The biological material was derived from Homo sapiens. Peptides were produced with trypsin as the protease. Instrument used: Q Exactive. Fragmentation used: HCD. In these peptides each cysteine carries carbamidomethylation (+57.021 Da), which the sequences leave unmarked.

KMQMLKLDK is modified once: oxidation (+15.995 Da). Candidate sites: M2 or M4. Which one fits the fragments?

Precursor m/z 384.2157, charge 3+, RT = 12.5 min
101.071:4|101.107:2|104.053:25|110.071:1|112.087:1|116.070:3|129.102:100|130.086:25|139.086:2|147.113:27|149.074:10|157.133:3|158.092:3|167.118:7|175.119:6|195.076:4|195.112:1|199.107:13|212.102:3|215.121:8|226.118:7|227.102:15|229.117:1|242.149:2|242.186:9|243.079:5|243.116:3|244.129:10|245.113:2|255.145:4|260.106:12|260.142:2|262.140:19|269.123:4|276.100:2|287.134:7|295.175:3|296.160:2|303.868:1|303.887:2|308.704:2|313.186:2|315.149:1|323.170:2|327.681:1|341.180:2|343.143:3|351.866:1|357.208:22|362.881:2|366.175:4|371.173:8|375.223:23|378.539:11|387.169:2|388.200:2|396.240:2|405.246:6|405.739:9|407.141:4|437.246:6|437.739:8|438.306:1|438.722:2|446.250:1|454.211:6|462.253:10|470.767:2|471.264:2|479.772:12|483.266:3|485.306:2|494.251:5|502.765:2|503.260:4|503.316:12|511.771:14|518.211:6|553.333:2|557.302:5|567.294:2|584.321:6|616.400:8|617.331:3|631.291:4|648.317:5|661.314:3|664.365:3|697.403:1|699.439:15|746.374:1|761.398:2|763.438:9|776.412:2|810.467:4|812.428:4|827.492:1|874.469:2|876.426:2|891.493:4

The modification is placed on M4, which gives KMQM(+15.99)LKLDK. Placement on M4 fits b3 at 388.200, y6 at 763.438 and y7 at 891.493; placement on M2 does not.

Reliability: 99%
Fragment annotation: 101.07 (imm(Q)), 101.11 (a1), 104.05 (imm(M)), 129.10 (y1-18), 130.09 (y1-17), 147.11 (y1), 229.12 (int. LD), 242.19 (int. LK), 243.12 (b2-17), 244.13 (y2-18), 245.11 (y2-17), 260.11 (int. MQ), 260.14 (b2), 262.14 (y2), 276.10 (int. QM(+15.99)), 308.70 (y5^2), 357.21 (y3-18), 362.88 (p-64^3), 371.17 (b3-17), 375.22 (y3), 378.54 (p-17^3), 388.20 (b3), 407.14 (int. MQM(+15.99)), 437.25 (y7-18^2), 437.74 (y7-17^2), 446.25 (y7^2), 479.77 (y8-64^2), 485.31 (y4-18), 494.25 (b8-17^2), 502.77 (b8^2), 503.26 (y8-17^2), 503.32 (y4), 511.77 (y8^2), 518.21 (b4-17), 584.32 (b5-64), 616.40 (y5), 631.29 (b5-17), 648.32 (b5), 699.44 (y6-64), 763.44 (y6), 776.41 (b6), 827.49 (y7-64), 874.47 (y7-17), 891.49 (y7)